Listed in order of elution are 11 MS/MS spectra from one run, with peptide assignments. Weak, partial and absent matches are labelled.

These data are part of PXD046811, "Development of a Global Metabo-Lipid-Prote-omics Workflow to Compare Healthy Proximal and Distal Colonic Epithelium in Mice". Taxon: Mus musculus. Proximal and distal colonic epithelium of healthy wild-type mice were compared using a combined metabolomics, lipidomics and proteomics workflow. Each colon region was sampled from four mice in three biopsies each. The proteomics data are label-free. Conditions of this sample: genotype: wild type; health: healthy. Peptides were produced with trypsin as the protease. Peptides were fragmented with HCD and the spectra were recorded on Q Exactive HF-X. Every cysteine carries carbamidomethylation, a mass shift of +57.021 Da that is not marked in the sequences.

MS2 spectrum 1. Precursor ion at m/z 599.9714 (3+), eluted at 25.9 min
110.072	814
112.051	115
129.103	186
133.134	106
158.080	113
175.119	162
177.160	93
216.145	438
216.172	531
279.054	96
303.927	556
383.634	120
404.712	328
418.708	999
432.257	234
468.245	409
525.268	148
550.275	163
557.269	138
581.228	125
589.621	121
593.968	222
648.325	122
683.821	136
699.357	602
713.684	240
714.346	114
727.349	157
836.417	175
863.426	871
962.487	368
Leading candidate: R[Methyl]ASGAGGQHVNTTDSAVR - 35%
Peak identities: imm. H at 110.072, y1 at 175.119, b9^2+ at 418.708, y4 at 432.257, b10^2+ at 468.245, b11^2+ at 525.268, y10^2+ at 550.275, parent-H2O^3+ at 593.968, y6 at 648.325, b14^2+ at 683.821, b8 at 699.357, b15^2+ at 727.349, b9 at 836.417, y8 at 863.426, y9 at 962.487

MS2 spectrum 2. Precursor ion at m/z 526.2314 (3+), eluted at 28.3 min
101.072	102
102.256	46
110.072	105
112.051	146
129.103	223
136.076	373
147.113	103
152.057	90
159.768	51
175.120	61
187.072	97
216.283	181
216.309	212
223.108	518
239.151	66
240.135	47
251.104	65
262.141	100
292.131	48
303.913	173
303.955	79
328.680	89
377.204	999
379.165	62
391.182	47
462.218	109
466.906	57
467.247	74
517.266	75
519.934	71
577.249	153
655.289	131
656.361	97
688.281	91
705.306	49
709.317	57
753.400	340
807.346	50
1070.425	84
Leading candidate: SYQKN[Deamidated]SYQDAEDK - 90%
Calculated mass: 1575.6689 Da | Protein match: Caldesmon 1 (Cald1, E9QA15) | Location: 171-183
Peak identities: imm. Q at 101.072, y1-H2O at 129.103, imm. Y at 136.076, y1 at 147.113, a2 at 223.108, b2 at 251.104, y2 at 262.141, b3 at 379.165, y3 at 391.182, y4 at 462.218, y5 at 577.249, y11-NH3^2+ at 655.289, y6-NH3 at 688.281, y6 at 705.306, b6 at 709.317, y9 at 1070.425

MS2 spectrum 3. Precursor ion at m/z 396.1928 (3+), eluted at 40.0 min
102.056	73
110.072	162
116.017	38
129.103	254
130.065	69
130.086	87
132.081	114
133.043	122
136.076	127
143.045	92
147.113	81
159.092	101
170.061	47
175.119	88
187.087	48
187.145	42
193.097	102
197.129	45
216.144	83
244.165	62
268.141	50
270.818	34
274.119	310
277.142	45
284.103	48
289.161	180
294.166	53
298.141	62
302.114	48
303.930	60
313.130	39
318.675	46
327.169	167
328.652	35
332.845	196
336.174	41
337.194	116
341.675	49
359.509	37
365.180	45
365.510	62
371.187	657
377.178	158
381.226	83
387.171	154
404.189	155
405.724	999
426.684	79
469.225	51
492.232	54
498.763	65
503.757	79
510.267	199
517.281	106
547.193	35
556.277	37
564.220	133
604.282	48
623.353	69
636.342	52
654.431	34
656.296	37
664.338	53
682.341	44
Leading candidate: ERLE[Dehydrated]LCDNR - 45% or E[Dehydrated]RLELCDNR - 40%
Localization is not certain.
Protein match: Cytochrome b-c1 complex subunit 6, mitochondrial (Uqcrh, P99028) | Location: 46-54
Peak identities (best match): a1 at 102.056, imm. C(cam) at 133.043, y1 at 175.119, b2-H2O at 268.141, y2 at 289.161, b3-H2O at 381.226, y3 at 404.189, b4 at 510.267, y4-NH3 at 547.193, y4 at 564.220, b5 at 623.353

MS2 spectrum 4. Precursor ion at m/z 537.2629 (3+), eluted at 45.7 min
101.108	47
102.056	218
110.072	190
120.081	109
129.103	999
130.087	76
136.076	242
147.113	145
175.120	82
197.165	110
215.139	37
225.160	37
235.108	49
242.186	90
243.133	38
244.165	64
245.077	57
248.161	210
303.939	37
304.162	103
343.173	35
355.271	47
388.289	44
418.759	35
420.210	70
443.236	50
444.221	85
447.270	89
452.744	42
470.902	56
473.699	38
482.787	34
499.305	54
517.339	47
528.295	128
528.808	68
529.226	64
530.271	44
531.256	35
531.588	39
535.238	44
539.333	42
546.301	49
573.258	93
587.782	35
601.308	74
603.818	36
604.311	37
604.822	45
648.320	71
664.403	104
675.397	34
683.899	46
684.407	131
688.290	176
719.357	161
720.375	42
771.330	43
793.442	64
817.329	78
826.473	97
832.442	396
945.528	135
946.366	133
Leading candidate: RGETEN[Deamidated]EEFEKLK - 99%
Calculated mass: 1608.7631 Da | Protein match: Caldesmon 1 (Cald1, E9QA15) | Location: 519-531
Peak identities: imm. K at 101.108, imm. E at 102.056, imm. F at 120.081, y1-H2O at 129.103, y1-NH3 at 130.087, y1 at 147.113, y2-H2O at 242.186, b3 at 343.173, y3 at 388.289, b4 at 444.221, y7-H2O^2+ at 452.744, b8^2+ at 473.699, y4 at 517.339, parent-H2O^3+ at 531.256, parent-NH3^3+ at 531.588, b5 at 573.258, y5 at 664.403, b6 at 688.290, y6 at 793.442, b7 at 817.329, b8 at 946.366

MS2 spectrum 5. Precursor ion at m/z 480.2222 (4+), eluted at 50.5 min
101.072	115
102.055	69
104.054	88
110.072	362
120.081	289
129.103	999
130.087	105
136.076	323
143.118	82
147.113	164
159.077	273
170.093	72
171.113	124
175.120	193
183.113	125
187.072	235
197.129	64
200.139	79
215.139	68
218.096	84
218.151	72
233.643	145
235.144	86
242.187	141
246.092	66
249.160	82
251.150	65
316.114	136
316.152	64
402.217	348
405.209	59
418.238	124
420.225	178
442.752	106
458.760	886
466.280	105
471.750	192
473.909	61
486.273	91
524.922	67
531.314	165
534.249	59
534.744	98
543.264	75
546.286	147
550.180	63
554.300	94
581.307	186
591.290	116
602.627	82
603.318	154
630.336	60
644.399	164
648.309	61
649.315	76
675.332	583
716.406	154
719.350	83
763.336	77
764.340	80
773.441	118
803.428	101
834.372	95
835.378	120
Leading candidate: DCHHLGIQN[Deamidated]NFDYKR - 35% or DCHHLGIQNN[Deamidated]FDYKR - 20%
Localization is not certain.
Peak identities (best match): imm. Q at 101.072, imm. H at 110.072, imm. F at 120.081, imm. Y at 136.076, y1 at 175.120, y3^2+ at 233.643, y3 at 466.280, y8-H2O^2+ at 534.249, y8-NH3^2+ at 534.744, b4 at 550.180, y4 at 581.307, y9-NH3^2+ at 591.290

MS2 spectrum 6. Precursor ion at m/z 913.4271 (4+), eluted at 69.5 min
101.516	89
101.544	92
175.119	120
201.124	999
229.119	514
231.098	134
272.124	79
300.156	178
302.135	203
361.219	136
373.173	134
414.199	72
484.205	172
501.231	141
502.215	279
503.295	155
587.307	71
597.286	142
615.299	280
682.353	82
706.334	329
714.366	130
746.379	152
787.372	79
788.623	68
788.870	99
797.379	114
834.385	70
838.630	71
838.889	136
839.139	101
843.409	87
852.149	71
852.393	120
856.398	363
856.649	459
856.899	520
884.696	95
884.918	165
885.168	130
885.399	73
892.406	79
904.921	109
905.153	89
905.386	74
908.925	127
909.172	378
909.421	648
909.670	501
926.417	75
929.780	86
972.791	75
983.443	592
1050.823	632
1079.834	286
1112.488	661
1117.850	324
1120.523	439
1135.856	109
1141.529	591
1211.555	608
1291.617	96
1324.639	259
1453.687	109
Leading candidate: DIANSPHELYRN[Deamidated]NYATMRPDSTEIDQDTINR - 80%
Peak identities: y1 at 175.119, a2 at 201.124, b2 at 229.119, internal-TE at 231.098, b3 at 300.156, b4 at 414.199, b5-NH3 at 484.205, b5 at 501.231, y4 at 503.295, b12^2+ at 706.334, y6 at 746.379, y29^4+ at 856.398, y29^4+ isotope at 856.649, y29^4+ 2nd isotope at 856.899, parent-H2O^4+ at 908.925, parent-NH3^4+ at 909.172, parent-NH3^4+ isotope at 909.421, parent-NH3^4+ 2nd isotope at 909.670, y23^3+ at 929.780, y24^3+ at 972.791, y26^3+ at 1050.823, y27^3+ at 1079.834, y28^3+ at 1117.850, y19^2+ at 1120.523, y29^3+ at 1141.529, y11 at 1291.617

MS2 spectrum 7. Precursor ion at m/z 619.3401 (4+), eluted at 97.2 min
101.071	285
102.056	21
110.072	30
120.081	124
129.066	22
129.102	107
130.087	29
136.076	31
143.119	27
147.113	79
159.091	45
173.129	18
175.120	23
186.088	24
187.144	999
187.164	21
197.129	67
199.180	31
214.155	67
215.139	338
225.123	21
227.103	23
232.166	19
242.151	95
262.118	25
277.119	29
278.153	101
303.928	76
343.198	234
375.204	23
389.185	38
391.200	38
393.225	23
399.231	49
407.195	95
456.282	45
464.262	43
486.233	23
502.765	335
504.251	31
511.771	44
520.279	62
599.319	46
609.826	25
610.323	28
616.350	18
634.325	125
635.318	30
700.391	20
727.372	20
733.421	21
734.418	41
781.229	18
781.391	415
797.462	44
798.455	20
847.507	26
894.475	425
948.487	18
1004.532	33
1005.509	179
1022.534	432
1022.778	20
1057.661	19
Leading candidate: unassigned

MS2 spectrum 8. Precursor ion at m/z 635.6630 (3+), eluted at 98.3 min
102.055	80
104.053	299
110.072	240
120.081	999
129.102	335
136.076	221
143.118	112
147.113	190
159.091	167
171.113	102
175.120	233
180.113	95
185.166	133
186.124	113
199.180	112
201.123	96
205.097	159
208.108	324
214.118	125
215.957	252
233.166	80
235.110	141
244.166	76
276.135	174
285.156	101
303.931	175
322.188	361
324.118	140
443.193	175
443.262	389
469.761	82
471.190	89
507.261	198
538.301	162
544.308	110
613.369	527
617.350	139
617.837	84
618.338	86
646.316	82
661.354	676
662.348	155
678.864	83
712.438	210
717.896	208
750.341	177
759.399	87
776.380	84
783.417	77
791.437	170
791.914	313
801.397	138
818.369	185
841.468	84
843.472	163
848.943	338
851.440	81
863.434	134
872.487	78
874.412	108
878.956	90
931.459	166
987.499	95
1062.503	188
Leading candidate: Q[Ammonia-loss]PDFISFGLVGGRPEFR - 75%
Peak identities: imm. E at 102.055, imm. F at 120.081, y1 at 175.120, internal-VGG at 214.118, y2 at 322.188, b3 at 324.118, a4 at 443.193, b4 at 471.190, y10^2+ at 544.308, y11^2+ at 617.837, y11^2+ isotope at 618.338, y12^2+ at 661.354, y13^2+ at 717.896, y14^2+ at 791.437, y7-NH3 at 801.397, b7 at 818.369, y15^2+ at 848.943

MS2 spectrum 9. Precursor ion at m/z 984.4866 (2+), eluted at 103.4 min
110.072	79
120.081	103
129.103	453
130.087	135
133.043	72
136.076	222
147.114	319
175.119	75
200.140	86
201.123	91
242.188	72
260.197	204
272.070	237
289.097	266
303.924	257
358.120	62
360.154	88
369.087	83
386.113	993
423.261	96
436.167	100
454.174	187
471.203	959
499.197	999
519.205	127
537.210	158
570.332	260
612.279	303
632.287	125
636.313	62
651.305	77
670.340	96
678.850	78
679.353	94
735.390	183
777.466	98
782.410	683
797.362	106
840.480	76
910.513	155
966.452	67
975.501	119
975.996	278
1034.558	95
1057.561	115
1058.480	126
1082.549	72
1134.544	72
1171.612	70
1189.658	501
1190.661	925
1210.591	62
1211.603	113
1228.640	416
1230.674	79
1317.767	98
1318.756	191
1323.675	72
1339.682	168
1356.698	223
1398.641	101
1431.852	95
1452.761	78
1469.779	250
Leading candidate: CQN[Ammonia-loss]ILQGNFKPDFYLK - 70%
Peak identities: imm. F at 120.081, y1-H2O at 129.103, y1-NH3 at 130.087, a1 at 133.043, imm. Y at 136.076, y1 at 147.114, y2-H2O at 242.188, y2 at 260.197, b2-NH3 at 272.070, b2 at 289.097, a3 at 358.120, internal-PDF at 360.154, b3-NH3 at 369.087, b3 at 386.113, y3 at 423.261, a4 at 471.203, b4 at 499.197, y4 at 570.332, b5 at 612.279, y11-NH3^2+ at 670.340, y11^2+ at 678.850, y11^2+ isotope at 679.353, y12^2+ at 735.390, y6 at 782.410, b7 at 797.362, y7 at 910.513, y8 at 1057.561, b9 at 1058.480, y9 at 1171.612, y10-NH3 at 1211.603, y10 at 1228.640, y11-NH3 at 1339.682, y11 at 1356.698, b12 at 1398.641, y12-NH3 at 1452.761, y12 at 1469.779

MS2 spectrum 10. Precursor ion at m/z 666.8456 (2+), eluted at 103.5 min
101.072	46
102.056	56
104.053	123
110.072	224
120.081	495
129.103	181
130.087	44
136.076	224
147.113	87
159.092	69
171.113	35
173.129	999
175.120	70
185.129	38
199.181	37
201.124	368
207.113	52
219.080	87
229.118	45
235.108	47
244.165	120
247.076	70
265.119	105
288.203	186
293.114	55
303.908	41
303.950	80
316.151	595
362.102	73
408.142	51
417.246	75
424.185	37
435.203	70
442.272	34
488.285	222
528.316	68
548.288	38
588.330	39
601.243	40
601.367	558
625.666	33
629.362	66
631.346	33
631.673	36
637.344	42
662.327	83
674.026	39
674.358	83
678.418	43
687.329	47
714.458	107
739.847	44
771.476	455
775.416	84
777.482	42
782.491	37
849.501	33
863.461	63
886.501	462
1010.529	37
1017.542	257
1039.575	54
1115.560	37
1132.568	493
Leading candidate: SLDMDGIIAE[Methyl]VR - 55% or SLDMDGIIAEVR[Methyl] - 20%
Localization is not certain.
Peak identities (best match): imm. M at 104.053, internal-GI at 171.113, a2 at 173.129, y1 at 175.120, internal-IA at 185.129, b2 at 201.124, internal-DM-CO at 219.080, internal-LD at 229.118, internal-DM at 247.076, b3 at 316.151, internal-DMD at 362.102, y3 at 417.246, y4 at 488.285, y5 at 601.367, y6 at 714.458, y7 at 771.476, y8 at 886.501, y9 at 1017.542, y10 at 1132.568

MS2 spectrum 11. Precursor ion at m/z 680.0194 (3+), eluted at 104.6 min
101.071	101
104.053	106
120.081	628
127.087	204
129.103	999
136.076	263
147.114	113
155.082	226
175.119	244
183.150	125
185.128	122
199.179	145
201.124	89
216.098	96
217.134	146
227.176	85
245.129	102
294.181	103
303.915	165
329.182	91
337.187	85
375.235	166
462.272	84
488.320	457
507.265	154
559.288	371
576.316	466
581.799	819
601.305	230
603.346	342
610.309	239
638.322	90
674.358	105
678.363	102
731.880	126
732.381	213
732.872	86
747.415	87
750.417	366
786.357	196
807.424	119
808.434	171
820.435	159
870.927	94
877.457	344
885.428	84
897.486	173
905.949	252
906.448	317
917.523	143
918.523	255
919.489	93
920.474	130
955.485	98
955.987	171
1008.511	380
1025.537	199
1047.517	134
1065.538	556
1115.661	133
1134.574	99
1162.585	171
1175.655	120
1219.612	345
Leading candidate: unidentified